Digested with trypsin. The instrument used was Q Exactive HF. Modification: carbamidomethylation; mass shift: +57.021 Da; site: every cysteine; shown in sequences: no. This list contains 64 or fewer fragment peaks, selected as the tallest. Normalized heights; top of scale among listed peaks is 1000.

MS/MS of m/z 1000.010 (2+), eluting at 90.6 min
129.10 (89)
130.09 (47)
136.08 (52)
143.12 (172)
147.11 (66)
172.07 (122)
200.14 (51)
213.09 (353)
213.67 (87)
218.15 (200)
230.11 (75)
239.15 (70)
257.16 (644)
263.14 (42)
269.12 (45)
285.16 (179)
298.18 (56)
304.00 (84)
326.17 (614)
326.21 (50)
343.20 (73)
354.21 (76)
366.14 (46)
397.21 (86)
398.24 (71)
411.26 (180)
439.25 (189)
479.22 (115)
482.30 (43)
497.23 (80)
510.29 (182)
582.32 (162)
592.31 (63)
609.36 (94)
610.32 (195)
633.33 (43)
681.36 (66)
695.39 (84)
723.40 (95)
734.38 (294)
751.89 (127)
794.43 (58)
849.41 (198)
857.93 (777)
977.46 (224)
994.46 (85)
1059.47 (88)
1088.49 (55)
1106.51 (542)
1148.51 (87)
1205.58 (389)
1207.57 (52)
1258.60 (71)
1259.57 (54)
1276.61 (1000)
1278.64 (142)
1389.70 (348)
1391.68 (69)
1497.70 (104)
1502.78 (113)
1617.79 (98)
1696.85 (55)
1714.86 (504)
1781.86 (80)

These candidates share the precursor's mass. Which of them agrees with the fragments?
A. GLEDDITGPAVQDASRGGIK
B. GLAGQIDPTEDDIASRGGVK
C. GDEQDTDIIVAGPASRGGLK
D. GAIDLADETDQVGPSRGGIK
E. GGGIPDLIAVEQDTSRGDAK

Result: E, GGGIPDLIAVEQDTSRGDAK. For the b and y ions, the match counts are 1 for A, 1 for B, 1 for C, 1 for D and 21 for E.

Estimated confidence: 99%
Ion assignments:
| m/z | ion |
|---|---|
| 129.10 | y1-H2O |
| 130.09 | y1-NH3 |
| 147.11 | y1 |
| 172.07 | b3 |
| 200.14 | y2-H2O |
| 213.09 | internal PD |
| 218.15 | y2 |
| 257.16 | a4 |
| 285.16 | b4 |
| 326.17 | internal IPD |
| 439.25 | internal IPDL |
| 479.22 | b6-H2O |
| 497.23 | b6 |
| 510.29 | internal PDLIA |
| 582.32 | a7 |
| 592.31 | b7-H2O |
| 609.36 | internal PDLIAV |
| 610.32 | b7 |
| 633.33 | y6 |
| 723.40 | b8 |
| 734.38 | y7 |
| 751.89 | y14^2+ |
| 794.43 | b9 |
| 849.41 | y8 |
| 857.93 | y16^2+ |
| 977.46 | y9 |
| 1088.49 | y10-H2O |
| 1106.51 | y10 |
| 1205.58 | y11 |
| 1258.60 | y12-H2O |
| 1276.61 | y12 |
| 1389.70 | y13 |
| 1502.78 | y14 |
| 1696.85 | y16-H2O |
| 1714.86 | y16 |
| 1781.86 | b18 |